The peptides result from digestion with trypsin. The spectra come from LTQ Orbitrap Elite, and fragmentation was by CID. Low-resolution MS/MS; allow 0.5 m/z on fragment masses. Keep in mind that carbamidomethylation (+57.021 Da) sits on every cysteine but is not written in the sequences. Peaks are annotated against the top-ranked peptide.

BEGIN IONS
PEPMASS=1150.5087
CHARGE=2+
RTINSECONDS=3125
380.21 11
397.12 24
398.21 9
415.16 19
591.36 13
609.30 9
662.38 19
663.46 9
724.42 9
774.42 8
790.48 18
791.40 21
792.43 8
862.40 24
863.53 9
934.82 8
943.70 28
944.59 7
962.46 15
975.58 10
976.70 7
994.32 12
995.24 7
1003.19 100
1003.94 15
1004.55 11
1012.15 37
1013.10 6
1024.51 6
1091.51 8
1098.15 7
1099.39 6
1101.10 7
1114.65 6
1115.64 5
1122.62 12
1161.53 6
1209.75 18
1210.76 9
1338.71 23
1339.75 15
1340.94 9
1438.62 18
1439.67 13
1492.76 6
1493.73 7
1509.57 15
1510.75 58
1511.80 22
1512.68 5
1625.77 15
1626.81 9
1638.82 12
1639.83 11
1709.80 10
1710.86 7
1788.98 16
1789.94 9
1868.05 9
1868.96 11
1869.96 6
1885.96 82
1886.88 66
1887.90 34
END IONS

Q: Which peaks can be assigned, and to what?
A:
1003.19 y18-H2O^2
1885.96 y17
1886.88 y17+i
1510.75 y14
1012.15 y18^2
943.70 y17^2
397.12 b3-H2O
862.40 y8
1338.71 y12
1511.80 y14+i
791.40 y7
415.16 b3
662.38 y6
1438.62 b12
790.48 b6
1209.75 y11
1788.98 y16
1509.57 b13
1625.77 y15
1339.75 y12+i
962.46 b8
1439.67 b12+i
591.36 y5
1122.62 y10
1638.82 b14
1868.96 y17-NH3
1639.83 b14+i
1709.80 b15
975.58 y9
1789.94 y16+i
863.53 y8+i
1210.76 y11+i
1626.81 y15+i
663.46 y6+i
792.43 y7+i
1091.51 b9
774.42 y7-NH3
1710.86 b15+i
976.70 y9+i
1493.73 y14-NH3
1869.96 y17-NH3+i
1161.53 b10-NH3

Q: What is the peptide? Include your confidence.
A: NYHPYDGDESFLAEATQNTK [0.99]

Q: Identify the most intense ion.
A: The ion y18-H2O^2 gives the peak at m/z 1003.19; it corresponds to the last 18 residues (HPYDGDESFLAEATQNTK), charge 2+ after loss of water.

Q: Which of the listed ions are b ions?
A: b3, b6, b8, b9, b12, b13, b14 and b15.

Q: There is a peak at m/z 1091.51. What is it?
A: The annotation at m/z 1091.51 is b9, which stands for the first 9 residues (NYHPYDGDE), charge 1+.

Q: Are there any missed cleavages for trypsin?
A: No site was missed.